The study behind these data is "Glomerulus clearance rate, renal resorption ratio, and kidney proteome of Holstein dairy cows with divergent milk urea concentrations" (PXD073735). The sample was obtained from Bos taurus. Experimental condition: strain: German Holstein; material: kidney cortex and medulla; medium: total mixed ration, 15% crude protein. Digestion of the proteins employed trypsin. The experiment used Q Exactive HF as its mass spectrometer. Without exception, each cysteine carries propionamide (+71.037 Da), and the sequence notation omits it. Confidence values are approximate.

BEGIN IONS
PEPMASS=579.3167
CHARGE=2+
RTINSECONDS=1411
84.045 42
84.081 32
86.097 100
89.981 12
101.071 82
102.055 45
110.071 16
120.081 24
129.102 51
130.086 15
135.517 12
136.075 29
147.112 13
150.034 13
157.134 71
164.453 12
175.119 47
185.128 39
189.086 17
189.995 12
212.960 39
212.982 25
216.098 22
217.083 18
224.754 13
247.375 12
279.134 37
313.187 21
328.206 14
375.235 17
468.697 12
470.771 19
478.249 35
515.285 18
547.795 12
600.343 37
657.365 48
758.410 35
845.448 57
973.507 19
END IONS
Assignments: 175.119 is y1 +R | 375.235 is y3 +SL | 600.343 is y5 +PQ | 657.365 is y6 +G | 758.410 is y7 +T | 845.448 is y8 +S | 973.507 is y9 +Q | 185.128 is b2 +AL | 313.187 is b3 +Q | 478.249 is y9-H2O++ | 157.134 is a2 | 189.086 is int ST | 216.098 is int QS | 84.045 is imm. Q-NH3 | 86.097 is imm. L/I | 101.071 is imm. Q
Candidate: ALQSTGPQSLR
Confidence: 99%
Monoisotopic mass: 1156.6200 Da; Precursor error: -1.0 ppm; Bond coverage: 7 of 10; Observed mass: 1156.619 Da